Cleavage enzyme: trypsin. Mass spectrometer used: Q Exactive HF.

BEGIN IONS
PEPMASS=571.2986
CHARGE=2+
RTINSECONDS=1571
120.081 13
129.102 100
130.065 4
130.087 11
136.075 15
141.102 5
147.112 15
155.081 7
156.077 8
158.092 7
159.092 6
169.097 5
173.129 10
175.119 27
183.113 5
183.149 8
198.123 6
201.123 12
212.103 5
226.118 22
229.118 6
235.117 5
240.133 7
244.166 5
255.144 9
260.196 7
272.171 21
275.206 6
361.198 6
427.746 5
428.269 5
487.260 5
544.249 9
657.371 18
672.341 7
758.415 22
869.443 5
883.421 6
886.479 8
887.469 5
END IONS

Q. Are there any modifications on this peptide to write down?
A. No, none.

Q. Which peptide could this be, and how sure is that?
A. TGPQTGINTPR
Confidence: 90%

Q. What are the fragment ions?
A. [(175.119, "y1"), (758.415, "y7"), (272.171, "y2"), (657.371, "y6"), (255.144, "y2-NH3"), (886.479, "y8"), (158.092, "y1-NH3"), (487.260, "y4"), (869.443, "y8-NH3")]

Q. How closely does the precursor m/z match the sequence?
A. Error in ppm: -5.3 (calculated m/z 571.3016).